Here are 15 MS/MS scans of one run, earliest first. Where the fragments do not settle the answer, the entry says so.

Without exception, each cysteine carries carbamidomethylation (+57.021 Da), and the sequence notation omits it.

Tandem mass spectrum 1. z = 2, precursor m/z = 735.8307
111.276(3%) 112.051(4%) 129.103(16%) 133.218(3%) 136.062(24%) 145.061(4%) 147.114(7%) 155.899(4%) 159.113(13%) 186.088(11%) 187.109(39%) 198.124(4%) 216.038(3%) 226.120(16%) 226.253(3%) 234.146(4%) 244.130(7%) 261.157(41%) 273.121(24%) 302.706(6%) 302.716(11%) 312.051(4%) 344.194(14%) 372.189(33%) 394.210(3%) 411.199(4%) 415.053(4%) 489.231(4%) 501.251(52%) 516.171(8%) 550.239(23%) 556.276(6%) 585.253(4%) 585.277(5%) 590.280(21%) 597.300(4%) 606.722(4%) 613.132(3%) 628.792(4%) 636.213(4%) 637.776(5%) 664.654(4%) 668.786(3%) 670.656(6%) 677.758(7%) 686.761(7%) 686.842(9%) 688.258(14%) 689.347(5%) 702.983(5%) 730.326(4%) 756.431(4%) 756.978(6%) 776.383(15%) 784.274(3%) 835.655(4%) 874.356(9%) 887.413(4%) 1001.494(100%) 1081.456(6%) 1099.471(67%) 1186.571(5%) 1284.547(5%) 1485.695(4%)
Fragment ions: y1 +K = 147.114, y4 +SS(+79.97)D = 516.171, y6 +TA = 688.258, y8 +SV = 874.356, y10 +PQ = 1099.471, y10(2+) = 550.239, y12 +GQ = 1284.547, b2 +VS = 187.109, b3 +G = 244.130, b4 +Q = 372.189, b6 +PQ = 597.300, y1-H2O = 129.103, y5-H3PO4 = 489.231, y6-H3PO4 = 590.280, y7-H3PO4 = 689.347, y8-H3PO4 = 776.383, y10-H3PO4 = 1001.494, y10-H2O = 1081.456, y10-H3PO4(2+) = 501.251, y12-H3PO4 = 1186.571, b3-H2O = 226.120, a2 = 159.113, a4 = 344.194, parent-H3PO4(2+) = 686.842, int SG = 145.061, int GQ = 186.088, int SGQ = 273.121, int GQPQ = 411.199
ID: VSGQPQSVTASS(+79.97)DK (weak); else VSGQPQSVTAS(+79.97)SDK (weak)

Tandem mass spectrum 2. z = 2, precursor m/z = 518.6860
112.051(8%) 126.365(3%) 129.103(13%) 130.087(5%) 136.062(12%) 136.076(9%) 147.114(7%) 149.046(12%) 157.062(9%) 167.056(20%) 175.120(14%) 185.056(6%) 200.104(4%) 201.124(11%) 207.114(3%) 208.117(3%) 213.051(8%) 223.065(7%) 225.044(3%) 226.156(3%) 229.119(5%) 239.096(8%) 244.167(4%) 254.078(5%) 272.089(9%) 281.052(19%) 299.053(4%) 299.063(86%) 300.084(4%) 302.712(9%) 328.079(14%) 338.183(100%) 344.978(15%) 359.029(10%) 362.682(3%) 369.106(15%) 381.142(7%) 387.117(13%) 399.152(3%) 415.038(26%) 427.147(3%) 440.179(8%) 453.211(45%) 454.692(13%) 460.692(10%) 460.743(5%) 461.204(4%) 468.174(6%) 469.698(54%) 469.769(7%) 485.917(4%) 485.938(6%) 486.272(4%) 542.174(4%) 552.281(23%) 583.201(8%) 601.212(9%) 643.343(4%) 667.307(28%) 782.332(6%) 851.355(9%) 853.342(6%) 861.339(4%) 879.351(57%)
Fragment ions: y1 +R = 175.120, y2 +Y = 338.183, y3 +D = 453.211, y4 +V = 552.281, y5 +D = 667.307, y6 +D = 782.332, y7-H3PO4 = 851.355, b2-H3PO4 = 157.062, b3-H3PO4 = 272.089, b4-H3PO4 = 387.117, b6-H3PO4 = 601.212, parent-H3PO4(2+) = 469.698, imm Y = 136.076
ID: SS(+79.97)DDVDYR (moderate); else S(+79.97)SDDVDYR (very weak)

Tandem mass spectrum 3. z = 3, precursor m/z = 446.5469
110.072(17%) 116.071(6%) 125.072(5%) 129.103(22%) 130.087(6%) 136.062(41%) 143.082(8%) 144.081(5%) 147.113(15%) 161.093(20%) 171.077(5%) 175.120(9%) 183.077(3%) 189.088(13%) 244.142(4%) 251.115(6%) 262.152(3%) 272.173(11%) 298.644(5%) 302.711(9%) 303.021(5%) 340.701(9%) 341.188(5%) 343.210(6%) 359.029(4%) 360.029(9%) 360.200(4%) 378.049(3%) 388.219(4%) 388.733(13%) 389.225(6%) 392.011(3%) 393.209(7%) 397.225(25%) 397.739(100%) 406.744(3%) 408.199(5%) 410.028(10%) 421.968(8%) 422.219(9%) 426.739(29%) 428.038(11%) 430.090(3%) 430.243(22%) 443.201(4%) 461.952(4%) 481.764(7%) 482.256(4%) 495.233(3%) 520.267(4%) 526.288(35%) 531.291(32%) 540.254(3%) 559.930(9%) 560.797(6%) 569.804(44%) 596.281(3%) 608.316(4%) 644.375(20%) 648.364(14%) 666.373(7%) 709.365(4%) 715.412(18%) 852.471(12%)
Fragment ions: y1 +R = 175.120, y2 +S = 262.152, b2 +TS = 189.088, b6 = 596.281, b6(2+) = 298.644, b7 +L = 709.365, y2-H2O = 244.142, y3-H2O = 343.210, y4-H3PO4 = 430.243, y5-H3PO4 = 531.291, y6-H3PO4 = 644.375, y7-H3PO4 = 715.412, y8-H3PO4 = 852.471, y8-H3PO4(2+) = 426.739, y10-H3PO4(2+) = 526.288, y11-H3PO4(2+) = 569.804, b2-H2O = 171.077, a2 = 161.093, int AQHA = 408.199, imm H = 110.072
ID: TSAQHALTS(+79.97)VSR (weak); else TSAQHALTSVS(+79.97)R (weak)

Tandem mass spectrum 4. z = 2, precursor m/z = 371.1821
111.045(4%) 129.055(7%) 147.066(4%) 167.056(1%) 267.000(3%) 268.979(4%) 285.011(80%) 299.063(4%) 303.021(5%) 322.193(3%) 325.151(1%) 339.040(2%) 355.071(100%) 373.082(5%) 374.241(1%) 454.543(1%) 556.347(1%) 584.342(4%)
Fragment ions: y6-H3PO4 = 556.347, parent-H3PO4(2+) = 322.193
ID: SS(+79.97)GGLLK (very weak); else S(+79.97)SGGLLK (very weak)

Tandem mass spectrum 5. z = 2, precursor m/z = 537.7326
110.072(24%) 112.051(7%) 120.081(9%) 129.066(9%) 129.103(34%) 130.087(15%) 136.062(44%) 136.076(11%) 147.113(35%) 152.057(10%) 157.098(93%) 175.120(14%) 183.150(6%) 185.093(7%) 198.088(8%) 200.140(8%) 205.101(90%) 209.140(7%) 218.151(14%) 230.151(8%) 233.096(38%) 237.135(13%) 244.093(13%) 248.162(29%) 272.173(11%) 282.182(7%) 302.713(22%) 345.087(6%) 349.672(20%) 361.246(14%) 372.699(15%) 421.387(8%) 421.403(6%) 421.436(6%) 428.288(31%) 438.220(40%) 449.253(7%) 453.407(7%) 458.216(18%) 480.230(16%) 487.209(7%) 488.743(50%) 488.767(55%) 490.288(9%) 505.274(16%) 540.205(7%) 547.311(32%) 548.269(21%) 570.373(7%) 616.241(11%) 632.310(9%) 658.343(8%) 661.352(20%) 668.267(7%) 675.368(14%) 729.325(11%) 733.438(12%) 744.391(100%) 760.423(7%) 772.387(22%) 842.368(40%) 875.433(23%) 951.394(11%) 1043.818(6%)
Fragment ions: y1 +K = 147.113, y2 +T = 248.162, y3 +I = 361.246, y4 +E = 490.288, y5 +G = 547.311, y6 +Q = 675.368, y7 +S(+79.97) = 842.368, y8(2+) +M = 487.209, b2 +TM = 233.096, y1-H2O = 129.103, y1-NH3 = 130.087, y2-H2O = 230.151, y4-NH3(2+) = 237.135, y6-NH3 = 658.343, y7-H3PO4 = 744.391, y7-H3PO4(2+) = 372.699, y8-H3PO4 = 875.433, y8-H3PO4(2+) = 438.220, b6-H3PO4 = 616.241, b7-H3PO4 = 729.325, a2 = 205.101, parent-H3PO4(2+) = 488.743
ID: TMS(+79.97)QGEITK (very strong)

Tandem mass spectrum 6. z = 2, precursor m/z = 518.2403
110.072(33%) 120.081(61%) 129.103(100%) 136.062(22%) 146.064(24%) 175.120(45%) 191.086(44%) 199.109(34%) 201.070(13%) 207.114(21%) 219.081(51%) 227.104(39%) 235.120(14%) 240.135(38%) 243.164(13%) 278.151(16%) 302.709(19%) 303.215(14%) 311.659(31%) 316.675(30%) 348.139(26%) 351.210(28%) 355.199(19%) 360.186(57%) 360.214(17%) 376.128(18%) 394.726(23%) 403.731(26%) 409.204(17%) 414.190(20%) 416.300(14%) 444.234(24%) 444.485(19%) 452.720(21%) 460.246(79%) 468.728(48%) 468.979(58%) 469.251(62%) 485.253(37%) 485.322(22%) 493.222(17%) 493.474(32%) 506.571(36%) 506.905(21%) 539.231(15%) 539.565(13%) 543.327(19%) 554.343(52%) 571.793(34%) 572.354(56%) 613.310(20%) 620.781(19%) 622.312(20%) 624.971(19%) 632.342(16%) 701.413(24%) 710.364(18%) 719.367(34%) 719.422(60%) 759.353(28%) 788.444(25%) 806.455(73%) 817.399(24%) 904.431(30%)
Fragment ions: y1 +R = 175.120, y2 +K = 303.215, y3 +L = 416.300, y6 +FSS(+79.97) = 817.399, y6(2+) = 409.204, y7 +S = 904.431, y7(2+) = 452.720, b2 +MS = 219.081, y4-H3PO4 = 485.322, y4-H3PO4(2+) = 243.164, y5-H3PO4 = 572.354, y6-H3PO4 = 719.422, y6-H3PO4(2+) = 360.214, y7-H3PO4 = 806.455, y7-H3PO4(2+) = 403.731, b2-H2O = 201.070, b3-H2O = 348.139, a2 = 191.086, parent-H3PO4(2+) = 469.251, imm F = 120.081
ID: MSFSS(+79.97)LKR (very strong)

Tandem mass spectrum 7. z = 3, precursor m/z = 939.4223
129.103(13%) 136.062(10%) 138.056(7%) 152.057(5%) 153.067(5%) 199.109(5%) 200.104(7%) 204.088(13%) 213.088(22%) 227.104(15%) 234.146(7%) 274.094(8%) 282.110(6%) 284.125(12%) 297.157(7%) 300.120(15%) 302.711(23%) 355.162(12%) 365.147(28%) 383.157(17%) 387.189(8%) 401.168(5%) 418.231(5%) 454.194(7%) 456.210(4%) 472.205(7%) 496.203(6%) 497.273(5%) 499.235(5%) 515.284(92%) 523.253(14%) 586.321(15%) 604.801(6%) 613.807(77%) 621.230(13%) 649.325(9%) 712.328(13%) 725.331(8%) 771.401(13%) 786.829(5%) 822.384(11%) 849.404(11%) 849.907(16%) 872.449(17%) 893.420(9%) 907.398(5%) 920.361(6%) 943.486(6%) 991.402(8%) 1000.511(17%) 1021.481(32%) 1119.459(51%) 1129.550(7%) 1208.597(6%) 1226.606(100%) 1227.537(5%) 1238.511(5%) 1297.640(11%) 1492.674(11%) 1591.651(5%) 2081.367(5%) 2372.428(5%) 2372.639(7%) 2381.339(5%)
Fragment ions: y2 +SK = 234.146, y4 +PS = 418.231, y5 +P = 515.284, y6 +A = 586.321, y8 +GQ = 771.401, y9 +T = 872.449, y10 +A = 943.486, y11 +G = 1000.511, y12 +E = 1129.550, y13 +P = 1226.606, y13(2+) = 613.807, y14 +A = 1297.640, y14(2+) = 649.325, y18(2+) = 849.404, b6 = 621.230, b9 +PAM = 920.361, b10 +A = 991.402, b11 +Q = 1119.459, y1-H2O = 129.103, y5-H2O = 497.273, y13-H2O = 1208.597, y13-H2O(2+) = 604.801, b4-H3PO4 = 297.157, b6-H3PO4 = 523.253, b9-H3PO4 = 822.384, b10-H3PO4 = 893.420, b11-H3PO4 = 1021.481, b16-H3PO4 = 1492.674, int PE-CO = 199.109, int AQ = 200.104, int PD = 213.088, int PE = 227.104, int PDS-H2O = 282.110, int PEG = 284.125, int PDS = 300.120, int APEG = 355.162, int PDST = 401.168, int PEGAT = 456.210, int PDSTA = 472.205, int PAMAQ = 499.235, y18(2+) isotope = 849.907
ID: AAAT(+79.97)PEPAMAQPDSTAPEGATGQAPPSSK (very strong)

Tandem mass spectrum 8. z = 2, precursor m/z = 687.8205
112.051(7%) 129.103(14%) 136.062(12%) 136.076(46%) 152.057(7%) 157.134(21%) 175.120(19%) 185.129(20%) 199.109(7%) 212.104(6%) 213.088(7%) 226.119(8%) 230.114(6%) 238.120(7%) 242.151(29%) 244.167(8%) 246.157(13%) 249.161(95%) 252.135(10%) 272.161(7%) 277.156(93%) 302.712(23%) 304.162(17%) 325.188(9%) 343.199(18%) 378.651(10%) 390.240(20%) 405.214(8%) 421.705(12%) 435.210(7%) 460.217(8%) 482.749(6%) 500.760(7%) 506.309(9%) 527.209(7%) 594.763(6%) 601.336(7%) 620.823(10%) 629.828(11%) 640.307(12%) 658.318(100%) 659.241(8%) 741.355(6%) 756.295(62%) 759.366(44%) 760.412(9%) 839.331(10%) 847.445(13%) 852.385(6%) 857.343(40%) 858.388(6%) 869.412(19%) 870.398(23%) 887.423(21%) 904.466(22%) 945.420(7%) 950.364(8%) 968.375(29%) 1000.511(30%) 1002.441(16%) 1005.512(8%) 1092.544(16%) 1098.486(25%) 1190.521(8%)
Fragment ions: y1 +R = 175.120, y2 +E = 304.162, y5 +TSS(+79.97) = 659.241, y6 +P = 756.295, y6(2+) = 378.651, y7 +T = 857.343, y9 +LQ = 1098.486, b2 +LY = 277.156, b3 +L = 390.240, y4-H3PO4 = 460.217, y6-H3PO4 = 658.318, y7-H3PO4 = 759.366, y7-H2O = 839.331, y8-H3PO4 = 887.423, y8-NH3 = 968.375, y9-H3PO4 = 1000.511, y9-H3PO4(2+) = 500.760, b5-H2O = 601.336, a2 = 249.161, int TP = 199.109, int QT-H2O = 212.104, int QT = 230.114, int LQ = 242.151, int LQT-H2O = 325.188, int LQT = 343.199, int YLQ = 405.214, imm Y = 136.076
ID: LYLQTPTSS(+79.97)ER (moderate); else LYLQTPTS(+79.97)SER (very weak)

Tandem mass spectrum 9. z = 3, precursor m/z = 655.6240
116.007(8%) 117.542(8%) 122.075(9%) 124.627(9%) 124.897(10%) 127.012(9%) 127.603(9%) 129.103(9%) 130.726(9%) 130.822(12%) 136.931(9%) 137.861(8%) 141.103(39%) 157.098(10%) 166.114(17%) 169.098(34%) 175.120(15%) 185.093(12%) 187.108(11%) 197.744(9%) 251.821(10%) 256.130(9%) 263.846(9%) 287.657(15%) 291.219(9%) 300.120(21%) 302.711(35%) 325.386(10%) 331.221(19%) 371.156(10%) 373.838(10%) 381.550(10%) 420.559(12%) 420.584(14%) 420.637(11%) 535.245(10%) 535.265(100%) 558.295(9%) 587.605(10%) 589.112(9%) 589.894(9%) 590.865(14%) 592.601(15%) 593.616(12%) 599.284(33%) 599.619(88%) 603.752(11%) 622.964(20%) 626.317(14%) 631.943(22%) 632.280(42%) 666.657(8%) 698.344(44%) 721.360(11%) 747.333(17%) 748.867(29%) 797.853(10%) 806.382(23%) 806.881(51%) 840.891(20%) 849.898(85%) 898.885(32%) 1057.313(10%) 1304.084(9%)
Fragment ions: y1 +R = 175.120, y2 +R = 331.221, y2(2+) = 166.114, y4(2+) +QD = 287.657, y8(2+) = 535.265, y12(2+) = 747.333, y13(2+) +T = 797.853, y15(2+) +SD = 898.885, y16(3+) +P = 631.943, b2 +AP = 169.098, b3 +S = 256.130, b4 +D = 371.156, y10-H3PO4(2+) = 626.317, y12-H3PO4(2+) = 698.344, y13-H3PO4(2+) = 748.867, y14-H3PO4(2+) = 806.382, y15-H3PO4(2+) = 849.898, a2 = 141.103, parent-H3PO4(3+) = 622.964, int PS-CO = 157.098, int PS = 185.093, int PSD = 300.120, y16(3+) isotope = 632.280
ID: APSDTGSLS(+79.97)PPWDQDRR (very strong)

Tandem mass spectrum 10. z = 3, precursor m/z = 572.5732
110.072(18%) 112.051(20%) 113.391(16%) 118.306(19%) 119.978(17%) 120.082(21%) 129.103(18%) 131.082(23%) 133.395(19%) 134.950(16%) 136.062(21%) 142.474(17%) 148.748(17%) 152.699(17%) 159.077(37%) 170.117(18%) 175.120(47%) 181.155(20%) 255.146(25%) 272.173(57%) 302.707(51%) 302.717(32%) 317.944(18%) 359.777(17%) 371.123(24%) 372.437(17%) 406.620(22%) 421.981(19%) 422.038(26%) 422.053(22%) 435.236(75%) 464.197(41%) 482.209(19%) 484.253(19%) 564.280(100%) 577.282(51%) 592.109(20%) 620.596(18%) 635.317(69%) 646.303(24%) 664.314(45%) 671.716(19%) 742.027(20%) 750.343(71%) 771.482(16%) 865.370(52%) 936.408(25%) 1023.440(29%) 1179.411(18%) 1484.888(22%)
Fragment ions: y1 +R = 175.120, y2 +P = 272.173, y3 +Y = 435.236, y4 +E = 564.280, y5 +A = 635.317, y6 +D = 750.343, y7 +D = 865.370, y8 +A = 936.408, y9 +S = 1023.440, y2-NH3 = 255.146, b5-H3PO4 = 482.209
ID: SS(+79.97)PPMLSADDAEYPR (moderate); else S(+79.97)SPPMLSADDAEYPR (very weak)

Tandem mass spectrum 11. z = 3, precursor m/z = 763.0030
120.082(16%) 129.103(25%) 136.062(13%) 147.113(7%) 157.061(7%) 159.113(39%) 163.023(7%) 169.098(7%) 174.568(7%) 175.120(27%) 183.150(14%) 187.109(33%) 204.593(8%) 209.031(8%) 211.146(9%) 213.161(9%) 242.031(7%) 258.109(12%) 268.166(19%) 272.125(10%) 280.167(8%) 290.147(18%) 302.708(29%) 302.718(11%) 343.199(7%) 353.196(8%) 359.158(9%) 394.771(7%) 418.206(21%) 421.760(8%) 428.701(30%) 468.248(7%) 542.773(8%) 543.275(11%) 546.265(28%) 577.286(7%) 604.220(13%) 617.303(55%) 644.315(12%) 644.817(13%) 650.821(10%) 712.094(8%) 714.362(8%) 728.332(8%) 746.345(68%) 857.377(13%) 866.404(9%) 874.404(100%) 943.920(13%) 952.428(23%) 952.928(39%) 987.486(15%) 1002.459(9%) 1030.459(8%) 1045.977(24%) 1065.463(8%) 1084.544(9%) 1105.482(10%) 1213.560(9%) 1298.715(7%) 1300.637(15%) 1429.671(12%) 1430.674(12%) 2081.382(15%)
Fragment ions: y1 +R = 175.120, y2 +D = 290.147, y3 +Q = 418.206, y4 +Q = 546.265, y5 +A = 617.303, y6 +E = 746.345, y7 +Q = 874.404, y8 +I = 987.486, y9 +P = 1084.544, y9(2+) = 542.773, b2 +VS = 187.109, b4 +VG = 343.199, y6-H2O = 728.332, y7-NH3 = 857.377, y7-H2O(2+) = 428.701, y10-H3PO4(2+) = 577.286, y11-H3PO4 = 1300.637, y11-H3PO4(2+) = 650.821, y12-H3PO4 = 1429.671, y15-H3PO4(2+) = 866.404, y17-H3PO4(2+) = 952.428, b2-H2O = 169.098, b3-H2O = 268.166, b11-H3PO4 = 1105.482, a2 = 159.113, int PI-CO = 183.150, int PI = 211.146, int QE = 258.109, int VGD = 272.125, int SVGD = 359.158, int PIQE = 468.248, imm F = 120.082, y17-H3PO4(2+) isotope = 952.928, y12-H3PO4 isotope = 1430.674
ID: VSVGDSSQEFS(+79.97)PIQEAQQDR (very strong)

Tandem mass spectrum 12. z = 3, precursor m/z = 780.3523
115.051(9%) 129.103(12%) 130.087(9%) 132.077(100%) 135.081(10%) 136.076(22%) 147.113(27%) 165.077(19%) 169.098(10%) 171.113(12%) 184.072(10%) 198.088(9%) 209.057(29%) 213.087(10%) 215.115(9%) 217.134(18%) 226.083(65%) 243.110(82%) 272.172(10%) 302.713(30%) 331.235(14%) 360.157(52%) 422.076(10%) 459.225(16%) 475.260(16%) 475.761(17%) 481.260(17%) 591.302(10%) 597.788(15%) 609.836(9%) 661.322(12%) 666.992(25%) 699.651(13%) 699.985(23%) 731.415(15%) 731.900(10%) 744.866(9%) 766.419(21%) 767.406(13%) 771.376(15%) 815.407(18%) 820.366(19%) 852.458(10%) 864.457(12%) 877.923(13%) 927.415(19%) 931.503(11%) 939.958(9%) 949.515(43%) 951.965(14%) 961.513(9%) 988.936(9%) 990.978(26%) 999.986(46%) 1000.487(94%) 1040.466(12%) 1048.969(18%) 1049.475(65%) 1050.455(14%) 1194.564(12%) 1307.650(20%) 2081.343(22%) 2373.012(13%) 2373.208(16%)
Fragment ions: y1 +K = 147.113, y3 +AL = 331.235, y8 = 852.458, y9 +P = 949.515, y9(2+) = 475.260, y19(2+) = 1048.969, y19(3+) = 699.651, b2 +NQ = 243.110, y1-H2O = 129.103, y1-NH3 = 130.087, y9-H2O = 931.503, y11-H3PO4(2+) = 591.302, y17-H3PO4(2+) = 877.923, y19-H3PO4(2+) = 999.986, y19-NH3(2+) = 1040.466, b2-NH3 = 226.083, a2 = 215.115, int PFD = 360.157, int PFDV = 459.225, imm Y = 136.076, y9(2+) isotope = 475.761, y19(3+) isotope = 699.985, y19-H3PO4(2+) isotope = 1000.487
ID: NQPFDVNTSGYS(+79.97)PPHTADALK (strong)

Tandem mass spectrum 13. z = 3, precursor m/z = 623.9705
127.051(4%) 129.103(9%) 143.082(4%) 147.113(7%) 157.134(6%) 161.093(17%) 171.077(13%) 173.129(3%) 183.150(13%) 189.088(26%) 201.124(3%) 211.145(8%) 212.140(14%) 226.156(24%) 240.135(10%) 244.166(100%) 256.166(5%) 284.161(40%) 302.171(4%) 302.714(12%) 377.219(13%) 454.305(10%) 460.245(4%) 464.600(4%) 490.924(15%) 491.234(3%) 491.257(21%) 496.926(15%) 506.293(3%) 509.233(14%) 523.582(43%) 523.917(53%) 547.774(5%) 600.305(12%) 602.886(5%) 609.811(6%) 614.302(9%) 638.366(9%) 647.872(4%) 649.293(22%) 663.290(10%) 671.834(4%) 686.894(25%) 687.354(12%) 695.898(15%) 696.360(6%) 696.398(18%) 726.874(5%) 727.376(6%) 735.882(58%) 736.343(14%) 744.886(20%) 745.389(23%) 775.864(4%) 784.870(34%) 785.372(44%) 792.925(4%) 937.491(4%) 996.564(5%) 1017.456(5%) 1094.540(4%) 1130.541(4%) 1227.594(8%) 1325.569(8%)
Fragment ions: y1 +K = 147.113, y2 +P = 244.166, y4 +PI = 454.305, y9 = 1094.540, y9(2+) = 547.774, y12(2+) +PIS(+79.97) = 736.343, y13(2+) +P = 784.870, y13(3+) = 523.582, b2 +TS = 189.088, b3 +L = 302.171, y1-H2O = 129.103, y2-H2O = 226.156, y9-H3PO4 = 996.564, y12-H3PO4(2+) = 687.354, y13-H3PO4(2+) = 735.882, y13-H2O(2+) = 775.864, b2-H2O = 171.077, b3-H2O = 284.161, a2 = 161.093, y13(3+) isotope = 523.917, y13(2+) isotope = 785.372
ID: TSLPPIS(+79.97)PGRYS(+79.97)PIPK (strong)

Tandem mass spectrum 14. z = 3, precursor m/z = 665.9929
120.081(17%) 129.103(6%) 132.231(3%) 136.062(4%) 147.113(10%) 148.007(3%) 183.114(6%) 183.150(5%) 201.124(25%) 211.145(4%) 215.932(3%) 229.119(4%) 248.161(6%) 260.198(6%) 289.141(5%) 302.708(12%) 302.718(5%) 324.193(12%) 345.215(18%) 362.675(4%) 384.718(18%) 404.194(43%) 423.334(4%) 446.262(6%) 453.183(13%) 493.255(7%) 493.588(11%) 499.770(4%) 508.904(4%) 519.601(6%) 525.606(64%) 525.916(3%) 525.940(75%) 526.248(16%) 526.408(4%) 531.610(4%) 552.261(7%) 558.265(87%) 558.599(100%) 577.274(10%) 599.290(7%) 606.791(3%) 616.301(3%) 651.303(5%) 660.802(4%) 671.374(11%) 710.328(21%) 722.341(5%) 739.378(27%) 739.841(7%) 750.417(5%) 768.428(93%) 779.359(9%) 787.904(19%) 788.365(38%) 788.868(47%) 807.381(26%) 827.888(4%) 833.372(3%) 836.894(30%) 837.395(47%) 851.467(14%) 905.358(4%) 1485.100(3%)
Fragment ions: y1 +K = 147.113, y2 +T = 248.161, y3 +P = 345.215, y4 +T = 446.262, y6 +PQ = 671.374, y7 +P = 768.428, y7(2+) = 384.718, y11(2+) = 660.802, y13(2+) +GT = 739.841, y14(2+) +P = 788.365, y15(2+) +P = 836.894, y15(3+) = 558.265, b3 +(-17.03)-QVL = 324.193, y1-H2O = 129.103, y7-H2O = 750.417, y8-H3PO4 = 851.467, y9-H3PO4(2+) = 499.770, y14-H3PO4(2+) = 739.378, y14-H2O(2+) = 779.359, y15-H3PO4(2+) = 787.904, y15-H2O(2+) = 827.888, a2 = 183.114, int PPGTSH = 577.274, imm F = 120.081, y15(3+) isotope = 558.599, y14(2+) isotope = 788.868, y15(2+) isotope = 837.395
ID: (-17.03)-QVLPPGTSHFT(+79.97)PPQTPTK (very strong)

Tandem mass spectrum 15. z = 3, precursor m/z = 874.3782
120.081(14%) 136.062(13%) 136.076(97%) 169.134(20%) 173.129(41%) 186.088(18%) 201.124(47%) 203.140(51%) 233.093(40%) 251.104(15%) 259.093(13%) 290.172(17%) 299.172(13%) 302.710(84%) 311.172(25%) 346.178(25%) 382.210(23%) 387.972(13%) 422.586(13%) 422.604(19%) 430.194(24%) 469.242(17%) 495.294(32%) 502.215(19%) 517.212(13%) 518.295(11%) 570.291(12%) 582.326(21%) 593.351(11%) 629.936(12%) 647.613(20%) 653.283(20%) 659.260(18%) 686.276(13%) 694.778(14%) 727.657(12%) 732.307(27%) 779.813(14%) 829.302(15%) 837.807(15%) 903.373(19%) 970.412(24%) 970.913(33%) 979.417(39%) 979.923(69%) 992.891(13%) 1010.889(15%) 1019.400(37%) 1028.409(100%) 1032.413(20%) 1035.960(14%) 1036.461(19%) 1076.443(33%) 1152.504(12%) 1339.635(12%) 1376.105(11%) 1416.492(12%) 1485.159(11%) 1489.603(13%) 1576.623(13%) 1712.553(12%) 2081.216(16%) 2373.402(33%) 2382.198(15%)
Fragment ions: y2 +LA = 203.140, y3 +S = 290.172, b4 = 502.215, b6 +TE = 732.307, b8 +GN = 903.373, b9 +E = 1032.413, b15(2+) = 837.807, b18(2+) +PVN = 992.891, b19(2+) +A = 1028.409, b12-H3PO4(2+) = 659.260, b13-H3PO4(2+) = 694.778, b14-H3PO4 = 1489.603, b15-H3PO4 = 1576.623, b15-NH3(2+) = 829.302, b19-H3PO4(2+) = 979.417, b19-H2O(2+) = 1019.400, b20-H3PO4(2+) = 1035.960, b20-NH3(2+) = 1076.443, int NAI = 299.172, int PVN = 311.172, int PVNA = 382.210, int PVNAI = 495.294, imm Y = 136.076, b19-H3PO4(2+) isotope = 979.923, b20-H3PO4(2+) isotope = 1036.461
ID: DKEETEGNES(+79.97)SEATSPVNAIYSLA (weak); else DKEETEGNESS(+79.97)EATSPVNAIYSLA (weak)

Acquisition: Biological source: Homo sapiens. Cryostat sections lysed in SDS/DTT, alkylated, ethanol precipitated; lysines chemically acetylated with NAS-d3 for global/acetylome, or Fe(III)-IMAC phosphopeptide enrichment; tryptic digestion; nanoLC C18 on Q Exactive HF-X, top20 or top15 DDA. The sample: material: brain tissue, perirhinal cortex; clinical group: Alzheimer's disease (Braak stage III-IV); extract: Fe(III)-IMAC phosphopeptide enrichment. The sample was digested using trypsin. Fragmentation was carried out by HCD.